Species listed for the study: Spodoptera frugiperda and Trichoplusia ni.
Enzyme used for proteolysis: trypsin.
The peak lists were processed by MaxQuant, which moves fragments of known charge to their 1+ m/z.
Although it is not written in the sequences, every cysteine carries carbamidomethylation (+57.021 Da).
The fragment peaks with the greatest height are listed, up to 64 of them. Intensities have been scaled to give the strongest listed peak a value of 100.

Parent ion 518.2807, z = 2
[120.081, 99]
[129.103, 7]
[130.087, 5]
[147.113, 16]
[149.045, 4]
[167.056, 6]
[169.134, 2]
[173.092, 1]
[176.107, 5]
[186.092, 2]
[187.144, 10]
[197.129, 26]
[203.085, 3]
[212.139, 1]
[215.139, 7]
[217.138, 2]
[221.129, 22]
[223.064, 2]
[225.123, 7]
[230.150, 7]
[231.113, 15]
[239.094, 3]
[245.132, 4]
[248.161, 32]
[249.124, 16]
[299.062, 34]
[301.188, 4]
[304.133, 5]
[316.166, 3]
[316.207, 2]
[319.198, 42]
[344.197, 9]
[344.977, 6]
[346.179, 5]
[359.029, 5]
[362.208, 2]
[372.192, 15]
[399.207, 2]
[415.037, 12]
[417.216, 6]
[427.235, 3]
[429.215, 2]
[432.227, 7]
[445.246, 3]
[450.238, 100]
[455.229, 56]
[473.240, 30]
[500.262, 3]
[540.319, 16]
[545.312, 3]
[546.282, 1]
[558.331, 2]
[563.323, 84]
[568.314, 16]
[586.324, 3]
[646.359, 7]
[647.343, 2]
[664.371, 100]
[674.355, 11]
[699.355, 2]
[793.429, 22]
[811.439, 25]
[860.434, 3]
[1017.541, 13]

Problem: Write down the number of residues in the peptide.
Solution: It contains 9 residues.

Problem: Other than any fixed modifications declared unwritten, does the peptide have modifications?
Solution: Yes. Mods: cyclisation to pyroglutamate on the N-terminus.

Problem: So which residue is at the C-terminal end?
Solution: Lysine (K)

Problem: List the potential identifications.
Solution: [-17.0265]-QLFTIMATK 99%

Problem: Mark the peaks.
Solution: 147.113 -> y1 | 248.161 -> y2 | 319.198 -> y3 | 450.238 -> y4 | 563.323 -> y5 | 664.371 -> y6 | 811.439 -> y7 | 225.123 -> b2 | 372.192 -> b3 | 473.240 -> b4 | 586.324 -> b5 | 129.103 -> y1-H2O | 130.087 -> y1-NH3 | 230.150 -> y2-H2O | 301.188 -> y3-H2O | 432.227 -> y4-H2O | 545.312 -> y5-H2O | 646.359 -> y6-H2O | 647.343 -> y6-NH3 | 793.429 -> y7-H2O | 455.229 -> b4-H2O | 568.314 -> b5-H2O | 699.355 -> b6-H2O | 197.129 -> a2 | 344.197 -> a3 | 445.246 -> a4 | 558.331 -> a5 | 173.092 -> int AT | 187.144 -> int TI-CO | 203.085 -> int MA | 215.139 -> int TI | 217.138 -> int IM-CO | 221.129 -> int FT-CO | 231.113 -> int FT-H2O | 245.132 -> int IM | 249.124 -> int FT | 304.133 -> int MAT | 346.179 -> int TIM | 362.208 -> int LFT | 417.216 -> int TIMA | 120.081 -> imm(F)

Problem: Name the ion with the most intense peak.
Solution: m/z 450.238 is assigned as y4, that is, the last 4 residues (MATK), charge 1+.